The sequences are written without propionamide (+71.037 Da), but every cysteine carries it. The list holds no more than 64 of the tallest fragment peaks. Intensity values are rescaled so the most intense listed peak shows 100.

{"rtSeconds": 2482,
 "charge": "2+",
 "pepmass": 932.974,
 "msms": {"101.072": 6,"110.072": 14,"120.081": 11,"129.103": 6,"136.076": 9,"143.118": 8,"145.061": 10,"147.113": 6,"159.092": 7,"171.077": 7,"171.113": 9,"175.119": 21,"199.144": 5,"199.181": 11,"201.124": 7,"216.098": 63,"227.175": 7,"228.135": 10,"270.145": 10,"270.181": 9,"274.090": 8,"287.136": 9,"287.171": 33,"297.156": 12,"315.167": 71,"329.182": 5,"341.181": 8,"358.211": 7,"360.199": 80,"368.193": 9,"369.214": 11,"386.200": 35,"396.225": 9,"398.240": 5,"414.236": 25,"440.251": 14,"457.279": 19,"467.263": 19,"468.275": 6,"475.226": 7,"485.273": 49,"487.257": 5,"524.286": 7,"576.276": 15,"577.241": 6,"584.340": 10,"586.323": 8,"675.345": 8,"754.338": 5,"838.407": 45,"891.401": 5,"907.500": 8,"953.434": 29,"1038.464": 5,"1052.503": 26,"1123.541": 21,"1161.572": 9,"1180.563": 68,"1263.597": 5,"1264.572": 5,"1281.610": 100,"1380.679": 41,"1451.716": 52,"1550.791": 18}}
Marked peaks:
y1: 175.119
y3: 360.199
y4: 475.226
y5: 576.276
y6: 675.345
y7: 838.407
y8: 953.434
y9: 1052.503
y10: 1123.541
y11: 1180.563
y12: 1281.610
y13: 1380.679
y14: 1451.716
y15: 1550.791
b2: 145.061
b3: 216.098
b4: 315.167
b5: 414.236
b6: 485.273
b7: 584.340
y12-H2O: 1263.597
y12-NH3: 1264.572
b4-H2O: 297.156
b5-H2O: 396.225
b6-H2O: 467.263
a4: 287.171
a6: 457.279
int AV-CO: 143.118
int AV: 171.113
int VV: 199.144
int VT: 201.124
int GAV: 228.135
int AVV: 270.181
int AVTG: 329.182
imm(Q): 101.072
imm(Y): 136.076
Likeliest peptide: SGAVVAVTGAVDYVTDGQR (confidence 0.99)
Formula: C79H129N23O29 | Calculated mass: 1863.9327 Da | Matched intensity: 79% | Bonds covered: 16 of 18 | Measured neutral mass: 1863.933 Da | Order taken from the database: S1-G2, G17-Q18

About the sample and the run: The sample was digested using trypsin. Instrument | Q Exactive.